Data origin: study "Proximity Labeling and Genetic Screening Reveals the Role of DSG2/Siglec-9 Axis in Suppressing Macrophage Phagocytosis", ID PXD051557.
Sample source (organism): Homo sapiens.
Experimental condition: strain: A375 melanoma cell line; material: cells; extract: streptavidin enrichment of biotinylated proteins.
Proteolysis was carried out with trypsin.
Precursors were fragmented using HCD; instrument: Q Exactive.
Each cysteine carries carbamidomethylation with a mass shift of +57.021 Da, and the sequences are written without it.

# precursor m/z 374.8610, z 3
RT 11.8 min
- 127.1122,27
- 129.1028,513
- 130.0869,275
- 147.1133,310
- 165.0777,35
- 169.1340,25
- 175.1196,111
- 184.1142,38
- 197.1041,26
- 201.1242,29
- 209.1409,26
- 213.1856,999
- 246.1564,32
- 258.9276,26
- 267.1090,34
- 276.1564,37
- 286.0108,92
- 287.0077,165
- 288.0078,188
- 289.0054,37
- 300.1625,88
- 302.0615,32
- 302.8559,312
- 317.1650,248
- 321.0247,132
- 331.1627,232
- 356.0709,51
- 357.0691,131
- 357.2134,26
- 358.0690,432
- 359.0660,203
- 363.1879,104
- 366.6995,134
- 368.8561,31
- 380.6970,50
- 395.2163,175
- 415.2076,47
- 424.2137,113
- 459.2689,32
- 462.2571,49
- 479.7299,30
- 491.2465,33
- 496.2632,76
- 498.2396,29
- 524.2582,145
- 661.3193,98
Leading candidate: RTHEHVSEK (prob. 99%)
Mods: none; Theoretical neutral mass: 1121.5578 Da; Precursor mass error: +3.0 ppm; Protein match: Isoform 5 of Calpastatin (CAST, P20810-5); Protein positions: 22-30; Measured neutral mass: 1121.561 Da
Peak assignments:
- 127.1122,27 = ?
- 129.1028,513 = y(1)-H2O+
- 130.0869,275 = y(1)-NH3+
- 147.1133,310 = y(1)+
- 165.0777,35 = ?
- 169.1340,25 = ?
- 175.1196,111 = ?
- 184.1142,38 = ?
- 197.1041,26 = ?
- 201.1242,29 = ?
- 209.1409,26 = ?
- 213.1856,999 = ?
- 246.1564,32 = ?
- 258.9276,26 = ?
- 267.1090,34 = ?
- 276.1564,37 = y(2)+
- 286.0108,92 = ?
- 287.0077,165 = ?
- 288.0078,188 = ?
- 289.0054,37 = ?
- 300.1625,88 = y(5)++
- 302.0615,32 = ?
- 302.8559,312 = ?
- 317.1650,248 = ?
- 321.0247,132 = ?
- 331.1627,232 = b(5)++
- 356.0709,51 = ?
- 357.0691,131 = ?
- 357.2134,26 = ?
- 358.0690,432 = ?
- 359.0660,203 = ?
- 363.1879,104 = y(3)+
- 366.6995,134 = ?
- 368.8561,31 = prec-H2O+++
- 380.6970,50 = b(6)++
- 395.2163,175 = b(3)+
- 415.2076,47 = b(7)-H2O++
- 424.2137,113 = b(7)++
- 459.2689,32 = ?
- 462.2571,49 = y(4)+
- 479.7299,30 = b(8)-H2O++
- 491.2465,33 = ?
- 496.2632,76 = a(4)+
- 498.2396,29 = ?
- 524.2582,145 = b(4)+
- 661.3193,98 = b(5)+